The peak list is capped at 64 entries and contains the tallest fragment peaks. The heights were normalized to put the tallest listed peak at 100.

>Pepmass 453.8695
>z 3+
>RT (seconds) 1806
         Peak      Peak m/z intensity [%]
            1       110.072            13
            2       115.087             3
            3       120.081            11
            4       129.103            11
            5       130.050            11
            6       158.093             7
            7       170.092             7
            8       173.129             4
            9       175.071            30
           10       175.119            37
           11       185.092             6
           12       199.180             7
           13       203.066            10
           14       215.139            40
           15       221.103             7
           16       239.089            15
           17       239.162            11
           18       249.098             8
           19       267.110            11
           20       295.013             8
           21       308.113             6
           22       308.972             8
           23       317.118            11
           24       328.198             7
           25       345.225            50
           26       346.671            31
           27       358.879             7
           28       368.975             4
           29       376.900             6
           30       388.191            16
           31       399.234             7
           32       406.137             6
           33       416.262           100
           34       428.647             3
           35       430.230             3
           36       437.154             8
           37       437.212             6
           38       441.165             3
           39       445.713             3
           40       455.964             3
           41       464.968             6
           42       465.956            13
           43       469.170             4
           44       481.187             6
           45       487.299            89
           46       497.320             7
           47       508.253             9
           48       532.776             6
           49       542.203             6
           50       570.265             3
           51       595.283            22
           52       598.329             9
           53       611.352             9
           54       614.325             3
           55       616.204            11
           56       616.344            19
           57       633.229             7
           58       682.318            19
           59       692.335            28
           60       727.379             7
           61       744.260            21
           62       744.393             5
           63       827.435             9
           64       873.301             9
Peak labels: 175.12 is y1 +R, 345.23 is y3 +GI, 416.26 is y4 +A, 487.30 is y5 +A, 616.34 is y6 +E, 744.39 is y7 +Q, 203.07 is b2 +DS, 469.17 is b4 +EH, 616.20 is b5 +M[Oxidation], 744.26 is b6 +Q, 873.30 is b7 +E, 437.15 is b7²⁺, 158.09 is y1-NH3, 328.20 is y3-NH3, 399.23 is y4-NH3, 598.33 is y6-H2O, 727.38 is y7-NH3, 827.44 is y8-CH4SO, 437.21 is y8-H2O²⁺, 570.27 is y10-H2O²⁺, 428.65 is b7-NH3²⁺, 175.07 is a2, 249.10 is internal-EH-H2O, 267.11 is internal-EH, 542.20 is internal-EHM[Oxidation]Q, 110.07 is immonium H
Peptide: DSEHM[Oxidation]QEAAGIR, 99%
PTMs: oxidation on M5 | Elemental formula: C53H86N18O22S | Calculated monoisotopic mass: 1358.5885 Da | Precursor error: -1.3 ppm | Cleavages seen: 8 of 11 | From protein: Cortistatin (CORT, O00230) | Taxon: Homo sapiens | Neutral mass: 1358.587 Da

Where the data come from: Sample: Homo sapiens. Protease used: trypsin. Fragmentation = HCD.